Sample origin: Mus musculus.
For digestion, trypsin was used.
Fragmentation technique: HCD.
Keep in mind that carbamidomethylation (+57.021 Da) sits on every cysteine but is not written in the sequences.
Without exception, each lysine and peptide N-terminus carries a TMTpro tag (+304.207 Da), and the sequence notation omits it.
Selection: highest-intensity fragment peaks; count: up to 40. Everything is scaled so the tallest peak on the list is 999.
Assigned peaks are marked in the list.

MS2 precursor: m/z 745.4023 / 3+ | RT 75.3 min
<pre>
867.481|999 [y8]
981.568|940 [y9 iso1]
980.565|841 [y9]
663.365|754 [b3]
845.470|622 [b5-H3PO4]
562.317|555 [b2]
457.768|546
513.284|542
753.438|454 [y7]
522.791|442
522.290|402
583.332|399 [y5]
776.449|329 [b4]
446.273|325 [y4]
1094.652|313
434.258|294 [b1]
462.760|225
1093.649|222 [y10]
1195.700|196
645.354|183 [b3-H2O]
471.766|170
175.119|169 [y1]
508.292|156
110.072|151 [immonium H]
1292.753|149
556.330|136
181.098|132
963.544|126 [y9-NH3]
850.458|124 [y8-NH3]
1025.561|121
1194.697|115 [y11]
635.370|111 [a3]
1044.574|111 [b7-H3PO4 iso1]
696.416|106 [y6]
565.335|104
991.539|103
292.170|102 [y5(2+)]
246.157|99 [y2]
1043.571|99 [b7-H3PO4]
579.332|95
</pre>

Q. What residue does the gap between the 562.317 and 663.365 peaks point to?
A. Gap: 101.048 | Match: threonine (T) | Residue mass: 101.048

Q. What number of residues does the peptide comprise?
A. The peptide has 17 residues.

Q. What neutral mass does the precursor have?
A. 2233.185 Da [(m/z − 1.00728) × 3].

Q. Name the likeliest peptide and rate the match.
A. EQTLS[Phospho]PTIINGLHSIAR - very strong

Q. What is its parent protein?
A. Protein transport protein Sec31A (Sec31a, Q3UPL0), residues 1169 to 1185.

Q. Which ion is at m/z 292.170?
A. The ion observed at m/z 292.170 is y5(2+). It represents the last 5 residues (HSIAR), charge 2+.